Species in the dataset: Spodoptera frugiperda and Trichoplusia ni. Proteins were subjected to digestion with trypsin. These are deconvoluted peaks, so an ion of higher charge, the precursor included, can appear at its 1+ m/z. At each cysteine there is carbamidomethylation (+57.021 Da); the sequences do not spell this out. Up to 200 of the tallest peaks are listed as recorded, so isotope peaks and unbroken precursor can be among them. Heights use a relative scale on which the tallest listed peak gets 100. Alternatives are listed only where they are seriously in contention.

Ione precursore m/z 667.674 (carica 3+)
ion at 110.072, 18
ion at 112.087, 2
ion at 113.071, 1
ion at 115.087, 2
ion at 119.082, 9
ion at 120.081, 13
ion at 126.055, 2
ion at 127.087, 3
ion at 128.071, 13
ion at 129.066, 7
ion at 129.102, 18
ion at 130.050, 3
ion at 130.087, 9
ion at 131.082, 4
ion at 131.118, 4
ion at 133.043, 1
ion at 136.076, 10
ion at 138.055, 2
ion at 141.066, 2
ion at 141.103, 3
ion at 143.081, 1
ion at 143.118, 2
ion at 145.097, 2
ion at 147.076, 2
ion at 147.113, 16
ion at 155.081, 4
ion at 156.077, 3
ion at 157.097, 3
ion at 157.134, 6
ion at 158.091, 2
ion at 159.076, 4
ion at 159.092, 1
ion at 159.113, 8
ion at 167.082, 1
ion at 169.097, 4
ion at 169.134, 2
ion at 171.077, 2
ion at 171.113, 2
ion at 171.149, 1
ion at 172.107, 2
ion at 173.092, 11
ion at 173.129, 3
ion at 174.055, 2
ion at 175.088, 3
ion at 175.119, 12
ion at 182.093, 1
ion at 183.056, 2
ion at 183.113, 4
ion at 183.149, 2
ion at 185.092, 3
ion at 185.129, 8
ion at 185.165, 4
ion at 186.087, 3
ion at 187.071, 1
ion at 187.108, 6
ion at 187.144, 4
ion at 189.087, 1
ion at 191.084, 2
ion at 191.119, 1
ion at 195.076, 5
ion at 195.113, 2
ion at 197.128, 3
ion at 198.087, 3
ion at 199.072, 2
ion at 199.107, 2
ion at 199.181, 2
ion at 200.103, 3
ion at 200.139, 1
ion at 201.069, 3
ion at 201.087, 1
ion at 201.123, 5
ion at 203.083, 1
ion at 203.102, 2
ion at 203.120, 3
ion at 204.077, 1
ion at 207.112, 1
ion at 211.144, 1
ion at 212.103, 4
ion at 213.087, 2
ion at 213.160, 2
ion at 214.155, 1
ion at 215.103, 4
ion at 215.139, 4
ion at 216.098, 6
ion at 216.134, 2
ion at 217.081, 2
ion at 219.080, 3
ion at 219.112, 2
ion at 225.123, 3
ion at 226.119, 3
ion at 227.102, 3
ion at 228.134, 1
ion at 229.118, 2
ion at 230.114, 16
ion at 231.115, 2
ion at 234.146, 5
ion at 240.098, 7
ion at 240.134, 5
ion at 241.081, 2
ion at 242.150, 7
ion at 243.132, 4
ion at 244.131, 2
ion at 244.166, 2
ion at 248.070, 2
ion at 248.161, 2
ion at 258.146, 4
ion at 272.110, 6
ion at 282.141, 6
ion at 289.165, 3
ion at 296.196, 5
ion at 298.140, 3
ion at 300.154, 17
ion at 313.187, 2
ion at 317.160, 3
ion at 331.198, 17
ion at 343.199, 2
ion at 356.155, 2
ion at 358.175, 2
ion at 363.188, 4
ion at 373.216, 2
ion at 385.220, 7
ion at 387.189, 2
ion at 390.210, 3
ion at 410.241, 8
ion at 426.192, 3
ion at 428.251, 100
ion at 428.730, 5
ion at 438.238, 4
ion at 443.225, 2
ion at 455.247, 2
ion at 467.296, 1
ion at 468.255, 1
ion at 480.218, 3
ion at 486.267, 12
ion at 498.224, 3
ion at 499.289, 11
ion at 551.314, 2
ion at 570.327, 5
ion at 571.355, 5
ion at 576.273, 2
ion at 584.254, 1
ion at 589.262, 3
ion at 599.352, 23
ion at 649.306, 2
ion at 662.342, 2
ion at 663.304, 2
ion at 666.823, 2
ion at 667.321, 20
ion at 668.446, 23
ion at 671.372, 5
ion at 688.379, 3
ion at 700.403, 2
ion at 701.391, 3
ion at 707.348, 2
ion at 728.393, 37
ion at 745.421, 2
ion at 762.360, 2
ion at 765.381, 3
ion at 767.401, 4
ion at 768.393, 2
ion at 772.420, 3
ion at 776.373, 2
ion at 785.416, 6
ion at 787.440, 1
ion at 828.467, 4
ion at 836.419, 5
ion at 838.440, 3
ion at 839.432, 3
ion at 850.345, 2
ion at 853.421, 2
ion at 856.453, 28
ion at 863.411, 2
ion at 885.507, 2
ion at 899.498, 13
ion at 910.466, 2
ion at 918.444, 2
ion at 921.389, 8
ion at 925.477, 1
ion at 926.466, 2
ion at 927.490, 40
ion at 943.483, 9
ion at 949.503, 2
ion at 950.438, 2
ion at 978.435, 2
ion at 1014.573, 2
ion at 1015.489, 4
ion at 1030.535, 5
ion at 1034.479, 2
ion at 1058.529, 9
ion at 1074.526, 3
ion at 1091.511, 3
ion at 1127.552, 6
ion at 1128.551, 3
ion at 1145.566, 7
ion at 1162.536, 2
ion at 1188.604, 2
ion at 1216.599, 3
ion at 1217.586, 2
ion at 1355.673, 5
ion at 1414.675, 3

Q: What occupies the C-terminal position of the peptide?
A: Lysine (K).

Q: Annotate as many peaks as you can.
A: 112.09: imm R-NH3, 115.09: int(AA-CO), 127.09: b2-NH3++, 129.10: y1-H2O, 130.09: y1-NH3, 131.08: int(SA-CO), 141.07: int(SA-H2O), 141.10: int(AP-CO), 143.08: int(AA), 145.10: int(TA-CO), 147.11: y1, 155.08: int(TA-H2O), 157.10: y3-H2O++, 158.09: int(AN-CO), 159.08: int(SA), 167.08: int(PS-H2O), 169.10: int(AP), 172.11: int(QA-CO), 173.09: int(TA), 175.09: int(AM-CO), 185.09: int(PS), 186.09: int(AN), 187.14: int(TL-CO), 189.09: int(DT-CO), 191.08: int(MS-CO), 195.11: int(PP), 197.13: int(TL-H2O), 198.09: int(NT-H2O), 199.07: int(DT-H2O), 200.10: int(QA), 201.07: int(MS-H2O), 201.12: int(LD-CO), 203.08: int(AM), 215.14: int(TL), 216.10: int(NT), 216.13: y2-H2O, 217.08: int(DT), 219.08: int(MS), 226.12: int(TAA-H2O), 229.12: int(LD), 234.15: y2, 240.13: int(AAP), 244.13: int(TAA), 313.19: y3-H2O, 331.20: y3, 358.18: int(ANTA), 385.22: b3, 410.24: y4-H2O, 428.25: y4, 428.73: b7++, 455.25: b8-H2O++, 468.26: b4-H2O, 486.27: b4, 499.29: y5, 570.33: y6, 571.36: a5, 599.35: b5, 671.37: y7, 700.40: a6, 707.35: b13-H2O++, 728.39: b6, 767.40: y8-H2O, 768.39: y8-NH3, 785.42: y8, 838.44: b7-H2O, 839.43: b7-NH3, 856.45: b7, 899.50: a8, 910.47: b8-NH3, 925.48: y10-H2O, 926.47: y10-NH3, 927.49: b8, 943.48: y10, 1030.54: a9, 1058.53: b9, 1074.53: y11, 1127.55: b10-H2O, 1128.55: b10-H2O isotope, 1145.57: b10, 1188.60: a11, 1216.60: b11, 1414.68: b13-NH3

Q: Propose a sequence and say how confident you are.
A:
- RLDTLEQAMSANTAAPPSK: confident, 99%

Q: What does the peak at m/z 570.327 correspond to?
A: What appears at m/z 570.327 is y6, namely the last 6 residues (AAPPSK), charge 1+.

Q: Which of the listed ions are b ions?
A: b3, b4, b5, b6, b7, b8, b9, b10 and b11.